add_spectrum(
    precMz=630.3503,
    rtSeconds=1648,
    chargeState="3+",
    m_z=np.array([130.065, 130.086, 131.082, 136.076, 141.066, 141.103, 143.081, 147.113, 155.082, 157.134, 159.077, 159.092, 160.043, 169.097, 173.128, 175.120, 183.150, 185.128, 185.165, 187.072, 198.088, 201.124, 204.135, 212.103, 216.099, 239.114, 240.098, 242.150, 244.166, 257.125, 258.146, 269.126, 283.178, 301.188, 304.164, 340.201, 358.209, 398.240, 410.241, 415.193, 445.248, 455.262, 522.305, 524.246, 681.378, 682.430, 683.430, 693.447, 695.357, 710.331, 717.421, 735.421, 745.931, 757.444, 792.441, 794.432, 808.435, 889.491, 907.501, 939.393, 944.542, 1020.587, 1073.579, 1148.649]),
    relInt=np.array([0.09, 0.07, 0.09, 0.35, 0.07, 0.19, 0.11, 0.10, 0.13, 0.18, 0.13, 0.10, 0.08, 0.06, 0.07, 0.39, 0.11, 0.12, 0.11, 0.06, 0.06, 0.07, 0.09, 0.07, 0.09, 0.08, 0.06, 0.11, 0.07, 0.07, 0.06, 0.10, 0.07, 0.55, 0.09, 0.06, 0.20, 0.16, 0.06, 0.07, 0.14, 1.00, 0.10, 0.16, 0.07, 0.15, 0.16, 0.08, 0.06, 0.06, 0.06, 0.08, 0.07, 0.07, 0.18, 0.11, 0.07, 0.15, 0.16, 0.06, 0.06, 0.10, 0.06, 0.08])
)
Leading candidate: ASQQIIFRYDVIPGPK(+57.02)
Confidence in the match: low, 60%
Alternative assignments: other (low, 40%)
Ions assigned:
204.135: y1
301.188: y2
358.209: y3
455.262: y4
681.378: y11^2+
159.077: b2
415.193: b4
944.542: b8
283.178: y2-H2O
340.201: y3-H2O
141.066: b2-H2O
269.126: b3-H2O
131.082: a2
136.076: imm(Y)

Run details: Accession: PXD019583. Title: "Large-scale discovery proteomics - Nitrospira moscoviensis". Species: Nitrospira moscoviensis. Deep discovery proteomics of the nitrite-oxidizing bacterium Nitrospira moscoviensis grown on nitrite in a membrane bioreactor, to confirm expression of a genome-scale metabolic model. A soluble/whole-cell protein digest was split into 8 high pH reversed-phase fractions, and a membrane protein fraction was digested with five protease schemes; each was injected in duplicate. The sample: strain: M-1; genome: NZ_CP011801.1; material: cells; medium: NOB mineral salts medium with nitrite; setting: membrane bioreactor, steady state; extract: membrane protein fraction (DDM solubilised). Cleaved with trypsin. Instrument used: Q Exactive.